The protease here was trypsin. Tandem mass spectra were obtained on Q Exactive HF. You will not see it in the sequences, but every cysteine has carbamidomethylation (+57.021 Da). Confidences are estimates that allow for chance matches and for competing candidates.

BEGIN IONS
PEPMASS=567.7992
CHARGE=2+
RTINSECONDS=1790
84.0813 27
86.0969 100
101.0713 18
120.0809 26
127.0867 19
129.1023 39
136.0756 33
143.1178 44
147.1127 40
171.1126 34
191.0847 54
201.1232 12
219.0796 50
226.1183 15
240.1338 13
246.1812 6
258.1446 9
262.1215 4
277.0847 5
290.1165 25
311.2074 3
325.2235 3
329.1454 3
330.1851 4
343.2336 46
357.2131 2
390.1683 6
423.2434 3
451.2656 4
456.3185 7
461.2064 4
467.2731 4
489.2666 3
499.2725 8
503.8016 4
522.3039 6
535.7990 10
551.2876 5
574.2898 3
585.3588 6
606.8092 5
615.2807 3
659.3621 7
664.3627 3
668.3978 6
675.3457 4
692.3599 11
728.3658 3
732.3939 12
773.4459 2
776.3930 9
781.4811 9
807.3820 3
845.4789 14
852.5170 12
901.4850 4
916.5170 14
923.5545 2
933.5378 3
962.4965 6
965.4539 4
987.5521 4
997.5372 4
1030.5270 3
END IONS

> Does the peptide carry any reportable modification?
Yes, list oxidation on M1 and oxidation on M5.

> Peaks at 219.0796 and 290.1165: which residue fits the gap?
That is a gap of 71.0369, so it matches alanine (A) (residue mass 71.0371).

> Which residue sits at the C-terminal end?
The residue is lysine (K).

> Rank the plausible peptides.
M(+15.99)AALM(+15.99)ELPVK
Assignment confidence: 0.99

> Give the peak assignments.
86.0969  immonium L/I
191.0847  a2
219.0796  b2
343.2336  y3
147.1127  y1
129.1023  y1-18
84.0813  immonium K-17
290.1165  b3
226.1183  b3-64
916.5170  y8
845.4789  y7
732.3939  y6
852.5170  y8-64
535.7990  p-64(2+)
781.4811  y7-64
456.3185  y4
246.1812  y2
668.3978  y6-64
585.3588  y5
390.1683  LM(+15.99)E internal
277.0847  M(+15.99)E internal
987.5521  y9
461.2064  ALM(+15.99)E internal
262.1215  a3
728.3658  b7-64
615.2807  b6-64
325.2235  y3-18
423.2434  y7(2+)
923.5545  y9-64